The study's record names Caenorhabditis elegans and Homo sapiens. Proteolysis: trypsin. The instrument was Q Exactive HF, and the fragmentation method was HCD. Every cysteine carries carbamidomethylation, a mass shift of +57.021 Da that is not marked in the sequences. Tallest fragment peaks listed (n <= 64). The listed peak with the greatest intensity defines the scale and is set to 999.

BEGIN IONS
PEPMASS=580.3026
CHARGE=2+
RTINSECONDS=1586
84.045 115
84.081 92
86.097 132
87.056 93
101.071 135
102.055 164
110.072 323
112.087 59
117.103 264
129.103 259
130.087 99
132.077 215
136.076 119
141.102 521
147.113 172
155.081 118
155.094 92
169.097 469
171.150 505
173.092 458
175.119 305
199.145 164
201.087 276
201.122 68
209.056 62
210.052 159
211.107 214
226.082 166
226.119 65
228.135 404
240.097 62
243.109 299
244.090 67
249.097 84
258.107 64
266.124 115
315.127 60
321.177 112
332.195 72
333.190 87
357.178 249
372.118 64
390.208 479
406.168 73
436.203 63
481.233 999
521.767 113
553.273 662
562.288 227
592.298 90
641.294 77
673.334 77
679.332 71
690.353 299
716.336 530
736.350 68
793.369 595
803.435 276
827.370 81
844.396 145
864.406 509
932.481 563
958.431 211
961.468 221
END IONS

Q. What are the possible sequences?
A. VVPAGGSGVDSSK [0.99]

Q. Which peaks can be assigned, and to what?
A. 147.113 y1, 321.177 y3, 436.203 y4, 592.298 y6, 679.332 y7, 736.350 y8, 793.369 y9, 864.406 y10, 961.468 y11, 481.233 y11(2+), 199.145 b2, 129.103 y1-18, 130.087 y1-17, 521.767 y12-18(2+), 171.150 a2, 226.119 int(PAG), 84.081 imm. K-17

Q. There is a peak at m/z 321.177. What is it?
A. The signal at m/z 321.177 is annotated y3: the last 3 residues (SSK), charge 1+.

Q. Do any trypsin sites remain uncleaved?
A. Count: 0.

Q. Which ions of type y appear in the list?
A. y1, y3, y4, y6, y7, y8, y9, y10 and y11.